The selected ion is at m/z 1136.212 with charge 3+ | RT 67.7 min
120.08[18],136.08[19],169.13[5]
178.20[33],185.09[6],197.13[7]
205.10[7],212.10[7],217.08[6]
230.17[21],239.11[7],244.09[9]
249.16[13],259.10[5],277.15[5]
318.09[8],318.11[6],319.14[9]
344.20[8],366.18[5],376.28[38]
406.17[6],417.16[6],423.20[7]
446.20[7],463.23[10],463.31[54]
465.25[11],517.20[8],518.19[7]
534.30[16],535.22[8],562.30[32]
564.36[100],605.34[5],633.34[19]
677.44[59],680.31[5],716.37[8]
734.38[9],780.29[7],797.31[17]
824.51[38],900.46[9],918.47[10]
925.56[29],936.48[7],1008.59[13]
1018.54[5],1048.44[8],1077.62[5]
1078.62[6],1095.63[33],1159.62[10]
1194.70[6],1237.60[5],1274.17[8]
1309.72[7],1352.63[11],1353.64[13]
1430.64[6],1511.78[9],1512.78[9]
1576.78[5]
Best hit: FGNSEFDPPGPNVATTTVSDDVSM[+15.9949]TFITSK[+229.1629], probable
Modifications: oxidation on M24 and a TMT 6/10/11-plex tag on K30
Molecular formula: C146[13C]4H229N34[15N]O53S
Calculated monoisotopic mass: 3405.6125 Da
Explained intensity: 68%
Cleavages seen: 13 of 29
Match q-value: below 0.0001
Organism: Mus musculus
Neutral mass: 3405.614 Da
Explained peaks: [(120.08, "imm F"), (205.10, "b2"), (212.10, "int(PN)"), (217.08, "int(SE)"), (230.17, "whole tag"), (259.10, "int(GNS)"), (318.09, "int(SDD)"), (319.14, "b3"), (366.18, "int(PGPN)"), (376.28, "y1"), (406.17, "b4"), (417.16, "int(VSDD)"), (463.23, "int(PPGPN)"), (463.31, "y2"), (465.25, "int(PGPNV)"), (517.20, "b5-H2O"), (518.19, "b5-NH3"), (535.22, "b5"), (562.30, "int(PPGPNV)"), (564.36, "y3"), (677.44, "y4"), (780.29, "b7-NH3"), (797.31, "b7"), (824.51, "y5"), (925.56, "y6"), (1008.59, "y7-CH4SO"), (1048.44, "b10"), (1095.63, "y8-CH4SO"), (1159.62, "y8"), (1194.70, "y9-CH4SO"), (1309.72, "y10-CH4SO"), (1511.78, "y12-CH4SO"), (1512.78, "y12-CH4SO isotope")]

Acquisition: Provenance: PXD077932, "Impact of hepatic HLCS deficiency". Sample species: Mus musculus. Recorded for this sample: run type: fraction series; material: liver; genotype: Hlcs floxed; time: 24 h fasted; tmt mix: eGFP-injected control and iCre-injected Hlcs liver knockout; fraction: 16. Proteolytic enzyme: trypsin. Peptides were fragmented with HCD and the spectra were recorded on Orbitrap Fusion Lumos.